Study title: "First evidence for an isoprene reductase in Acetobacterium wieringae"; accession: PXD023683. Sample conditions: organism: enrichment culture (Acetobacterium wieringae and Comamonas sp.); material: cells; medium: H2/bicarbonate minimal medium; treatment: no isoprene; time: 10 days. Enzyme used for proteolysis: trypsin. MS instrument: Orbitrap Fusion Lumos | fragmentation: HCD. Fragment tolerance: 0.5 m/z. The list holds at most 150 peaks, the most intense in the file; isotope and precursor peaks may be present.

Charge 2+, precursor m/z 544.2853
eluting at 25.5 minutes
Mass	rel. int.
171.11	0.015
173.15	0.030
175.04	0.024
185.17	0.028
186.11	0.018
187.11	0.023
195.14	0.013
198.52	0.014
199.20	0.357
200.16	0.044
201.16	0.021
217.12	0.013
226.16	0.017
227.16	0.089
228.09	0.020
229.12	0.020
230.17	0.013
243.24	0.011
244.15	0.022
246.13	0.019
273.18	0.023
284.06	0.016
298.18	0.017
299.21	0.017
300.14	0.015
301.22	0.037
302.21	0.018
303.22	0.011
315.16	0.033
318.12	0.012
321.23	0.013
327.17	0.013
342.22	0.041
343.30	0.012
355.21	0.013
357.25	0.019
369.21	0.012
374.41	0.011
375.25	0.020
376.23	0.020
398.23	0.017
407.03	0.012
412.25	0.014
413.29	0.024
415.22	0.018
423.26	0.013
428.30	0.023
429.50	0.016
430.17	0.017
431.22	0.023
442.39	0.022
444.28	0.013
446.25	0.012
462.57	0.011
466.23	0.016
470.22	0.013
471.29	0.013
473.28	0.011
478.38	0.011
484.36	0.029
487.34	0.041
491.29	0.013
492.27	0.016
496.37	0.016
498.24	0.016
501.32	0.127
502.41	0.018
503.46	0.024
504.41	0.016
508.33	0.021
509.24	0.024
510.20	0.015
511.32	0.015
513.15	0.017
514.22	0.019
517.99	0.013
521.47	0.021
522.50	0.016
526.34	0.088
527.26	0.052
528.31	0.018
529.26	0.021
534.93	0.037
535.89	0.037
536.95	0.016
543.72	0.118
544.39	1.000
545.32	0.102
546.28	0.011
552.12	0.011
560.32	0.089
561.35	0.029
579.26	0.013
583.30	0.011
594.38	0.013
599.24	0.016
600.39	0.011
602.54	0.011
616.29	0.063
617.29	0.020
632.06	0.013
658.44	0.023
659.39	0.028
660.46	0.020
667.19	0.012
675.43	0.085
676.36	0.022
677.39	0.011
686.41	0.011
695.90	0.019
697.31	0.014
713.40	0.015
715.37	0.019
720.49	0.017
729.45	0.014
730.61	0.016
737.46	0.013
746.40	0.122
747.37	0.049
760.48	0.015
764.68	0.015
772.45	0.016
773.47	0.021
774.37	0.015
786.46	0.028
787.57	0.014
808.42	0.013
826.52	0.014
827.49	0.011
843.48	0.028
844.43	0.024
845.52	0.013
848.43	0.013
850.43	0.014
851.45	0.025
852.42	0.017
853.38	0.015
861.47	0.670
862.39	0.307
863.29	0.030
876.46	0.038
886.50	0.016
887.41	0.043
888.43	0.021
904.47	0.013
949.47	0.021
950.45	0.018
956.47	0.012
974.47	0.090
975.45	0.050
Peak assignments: 199.20 a2, 227.16 b2, 246.13 y2, 342.22 b3, 357.25 y3-H2O, 375.25 y3, 413.29 b4, 560.32 y5, 561.35 y5+i, 675.43 y6, 676.36 y6+i, 713.40 b7, 746.40 y7, 747.37 y7+i, 861.47 y8, 862.39 y8+i, 974.47 y9, 975.45 y9+i
Top candidate: LIDADGQEVK (near certain, 99%)
PTMs: none
Elemental formula: C46H78N12O18
Theoretical neutral mass: 1086.5557 Da
Mass error: +0.3 ppm
Bonds covered: 7 of 9
Residues whose order the peaks leave open: G6-Q7, V9-K10